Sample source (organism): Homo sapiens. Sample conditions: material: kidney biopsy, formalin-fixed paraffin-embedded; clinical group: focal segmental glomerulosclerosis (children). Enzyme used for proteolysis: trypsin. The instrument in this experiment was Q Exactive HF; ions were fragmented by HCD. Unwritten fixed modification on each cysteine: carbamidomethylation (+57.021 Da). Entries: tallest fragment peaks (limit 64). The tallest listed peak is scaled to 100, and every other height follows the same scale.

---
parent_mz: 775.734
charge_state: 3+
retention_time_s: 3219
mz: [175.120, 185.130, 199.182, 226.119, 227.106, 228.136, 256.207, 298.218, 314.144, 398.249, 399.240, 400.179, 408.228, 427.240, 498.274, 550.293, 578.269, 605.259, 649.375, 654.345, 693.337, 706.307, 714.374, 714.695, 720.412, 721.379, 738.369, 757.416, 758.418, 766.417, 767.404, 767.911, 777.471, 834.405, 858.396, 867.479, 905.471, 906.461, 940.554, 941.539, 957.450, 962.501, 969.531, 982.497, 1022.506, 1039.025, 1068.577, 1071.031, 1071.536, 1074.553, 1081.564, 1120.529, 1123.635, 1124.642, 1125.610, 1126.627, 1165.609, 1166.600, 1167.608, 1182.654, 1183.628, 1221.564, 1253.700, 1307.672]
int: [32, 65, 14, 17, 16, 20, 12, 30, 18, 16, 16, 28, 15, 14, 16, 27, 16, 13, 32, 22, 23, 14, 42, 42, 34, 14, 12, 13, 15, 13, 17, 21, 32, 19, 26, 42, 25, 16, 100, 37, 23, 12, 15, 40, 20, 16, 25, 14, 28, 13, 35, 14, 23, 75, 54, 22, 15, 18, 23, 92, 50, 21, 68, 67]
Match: IAPSM[Oxidation]CITKPEVDFAVEVFR, probability 0.99
Formula: C104H165N25O31S2
Matched intensity: 27%
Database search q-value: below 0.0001
Precursor neutral mass: 2324.180 Da
Identified fragments: 175.120: y1 | 185.130: b2 | 550.293: y4 | 649.375: y5 | 654.345: y11(2+) | 720.412: y6 | 867.479: y7 | 905.471: y15(2+) | 982.497: y8 | 1022.506: y17(2+) | 1071.031: y18(2+) | 1071.536: y18(2+) 13C | 1081.564: y9 | 1307.672: y11